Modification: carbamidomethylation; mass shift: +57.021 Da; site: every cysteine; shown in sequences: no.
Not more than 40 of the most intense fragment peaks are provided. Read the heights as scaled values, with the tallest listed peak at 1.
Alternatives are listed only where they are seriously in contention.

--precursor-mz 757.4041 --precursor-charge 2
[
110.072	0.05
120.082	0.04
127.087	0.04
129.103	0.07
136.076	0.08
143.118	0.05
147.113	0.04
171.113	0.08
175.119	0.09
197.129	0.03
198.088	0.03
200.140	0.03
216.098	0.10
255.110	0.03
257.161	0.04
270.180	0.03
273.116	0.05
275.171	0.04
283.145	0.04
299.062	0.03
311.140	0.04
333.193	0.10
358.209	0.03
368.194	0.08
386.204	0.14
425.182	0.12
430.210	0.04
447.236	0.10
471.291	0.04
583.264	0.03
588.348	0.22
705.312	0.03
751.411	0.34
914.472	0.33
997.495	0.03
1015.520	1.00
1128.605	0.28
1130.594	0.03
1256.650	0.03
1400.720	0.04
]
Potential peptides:
* IGSQITYYGTAALR, probability 0.99
Mods: none
Chemical formula: C68H108N18O21
Precursor error: +0.0 ppm
Share of listed intensity explained: 72%
Cleavages seen: 8 of 13
Species: Enterobacter cloacae
Order taken from the database: S3-Q4, G9-L13
Assigned peaks:
[
110.072	0.05 n/a
120.082	0.04 n/a
127.087	0.04 n/a
129.103	0.07 n/a
136.076	0.08 imm Y
143.118	0.05 a2+
147.113	0.04 n/a
171.113	0.08 b2+
175.119	0.09 y1+
197.129	0.03 n/a
198.088	0.03 int. SQ-H2O
200.140	0.03 n/a
216.098	0.10 int. SQ
255.110	0.03 n/a
257.161	0.04 n/a
270.180	0.03 n/a
273.116	0.05 n/a
275.171	0.04 n/a
283.145	0.04 n/a
299.062	0.03 n/a
311.140	0.04 n/a
333.193	0.10 n/a
358.209	0.03 a4+
368.194	0.08 b4-H2O+
386.204	0.14 b4+
425.182	0.12 n/a
430.210	0.04 n/a
447.236	0.10 n/a
471.291	0.04 n/a
583.264	0.03 n/a
588.348	0.22 y6+
705.312	0.03 n/a
751.411	0.34 y7+
914.472	0.33 y8+
997.495	0.03 n/a
1015.520	1.00 y9+
1128.605	0.28 y10+
1130.594	0.03 n/a
1256.650	0.03 n/a
1400.720	0.04 y13+
]

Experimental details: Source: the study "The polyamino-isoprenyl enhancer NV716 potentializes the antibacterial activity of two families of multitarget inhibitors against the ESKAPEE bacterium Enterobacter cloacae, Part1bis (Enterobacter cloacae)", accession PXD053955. The sample material stems from Enterobacter cloacae. Experimental condition: strain: ATCC 23355; material: cell lysate; extract: streptavidin enrichment of click-labelled proteins. Proteolytic enzyme: trypsin. Data were collected on Q Exactive Plus. The peak lists were processed by MaxQuant, which moves fragments of known charge to their 1+ m/z.